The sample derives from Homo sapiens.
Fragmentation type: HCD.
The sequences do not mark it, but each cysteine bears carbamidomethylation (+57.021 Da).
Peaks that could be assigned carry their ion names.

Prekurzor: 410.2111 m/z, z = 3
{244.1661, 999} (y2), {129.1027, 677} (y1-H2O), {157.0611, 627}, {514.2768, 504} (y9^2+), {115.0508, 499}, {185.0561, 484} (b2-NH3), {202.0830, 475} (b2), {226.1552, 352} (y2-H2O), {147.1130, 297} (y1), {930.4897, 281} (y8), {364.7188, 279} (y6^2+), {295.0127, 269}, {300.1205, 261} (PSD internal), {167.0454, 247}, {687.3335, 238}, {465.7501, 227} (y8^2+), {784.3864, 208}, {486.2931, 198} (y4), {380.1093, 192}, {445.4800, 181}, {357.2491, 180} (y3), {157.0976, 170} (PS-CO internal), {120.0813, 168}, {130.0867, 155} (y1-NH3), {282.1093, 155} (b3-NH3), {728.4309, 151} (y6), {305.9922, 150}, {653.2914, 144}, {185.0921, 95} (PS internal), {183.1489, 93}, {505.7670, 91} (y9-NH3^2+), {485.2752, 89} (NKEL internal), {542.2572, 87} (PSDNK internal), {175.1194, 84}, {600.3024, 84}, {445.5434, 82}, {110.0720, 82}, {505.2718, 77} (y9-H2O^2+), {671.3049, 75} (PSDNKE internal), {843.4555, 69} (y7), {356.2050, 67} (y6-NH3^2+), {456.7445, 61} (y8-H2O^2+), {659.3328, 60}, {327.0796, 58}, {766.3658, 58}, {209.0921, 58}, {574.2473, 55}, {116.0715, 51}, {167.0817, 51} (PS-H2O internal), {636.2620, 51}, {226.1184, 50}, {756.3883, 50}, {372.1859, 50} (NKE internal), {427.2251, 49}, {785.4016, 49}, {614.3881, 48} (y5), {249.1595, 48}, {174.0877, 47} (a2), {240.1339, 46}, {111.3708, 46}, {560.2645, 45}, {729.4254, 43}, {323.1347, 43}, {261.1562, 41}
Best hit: SNPSDNKELPK
ID confidence: 99%
Modifications: none | Formula: C51H85N15O20 | Calculated mass: 1227.6095 Da | Error: +1.6 ppm | Cleavages seen: 9 of 10 | Protein match: Trans-Golgi network integral membrane protein 2 (TGOLN2, O43493) | Taxon: Homo sapiens